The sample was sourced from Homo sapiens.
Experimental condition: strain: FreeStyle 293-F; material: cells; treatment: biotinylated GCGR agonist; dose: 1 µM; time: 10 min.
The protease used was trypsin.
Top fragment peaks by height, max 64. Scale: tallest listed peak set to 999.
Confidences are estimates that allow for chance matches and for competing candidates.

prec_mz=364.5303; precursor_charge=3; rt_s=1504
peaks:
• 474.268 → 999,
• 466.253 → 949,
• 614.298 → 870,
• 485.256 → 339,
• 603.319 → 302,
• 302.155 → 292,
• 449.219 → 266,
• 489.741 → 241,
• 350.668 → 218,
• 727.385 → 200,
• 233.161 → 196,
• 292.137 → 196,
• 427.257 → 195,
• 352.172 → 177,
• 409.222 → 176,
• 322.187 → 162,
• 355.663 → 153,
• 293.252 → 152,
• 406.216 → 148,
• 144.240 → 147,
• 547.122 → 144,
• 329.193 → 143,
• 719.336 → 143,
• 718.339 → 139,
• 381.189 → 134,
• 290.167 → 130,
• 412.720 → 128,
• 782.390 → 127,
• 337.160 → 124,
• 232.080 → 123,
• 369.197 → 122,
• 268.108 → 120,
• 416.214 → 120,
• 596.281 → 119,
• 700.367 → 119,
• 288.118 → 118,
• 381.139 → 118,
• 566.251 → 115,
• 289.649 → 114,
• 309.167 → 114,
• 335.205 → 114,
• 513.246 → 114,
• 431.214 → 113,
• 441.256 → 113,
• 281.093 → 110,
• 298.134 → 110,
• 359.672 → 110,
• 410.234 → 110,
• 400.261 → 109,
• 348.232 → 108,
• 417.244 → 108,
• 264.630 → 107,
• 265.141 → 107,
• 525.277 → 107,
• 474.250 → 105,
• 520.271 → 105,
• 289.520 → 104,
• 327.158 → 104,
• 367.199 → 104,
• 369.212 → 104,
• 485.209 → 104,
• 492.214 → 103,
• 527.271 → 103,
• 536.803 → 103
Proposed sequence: LFLDHPH(cam)R [likely]
Annotated peaks:
| m/z | ion |
|---|---|
| 369.197 | y2 |
| 466.253 | y3 |
| 603.319 | y4 |
| 302.155 | y4 2+ |
| 718.339 | y5 |
| 359.672 | y5 2+ |
| 416.214 | y6 2+ |
| 489.741 | y7 2+ |
| 352.172 | y2-NH3 |
| 449.219 | y3-NH3 |
| 350.668 | y5-H2O 2+ |
| 233.161 | a2 |
| 513.246 | internal-FLDH |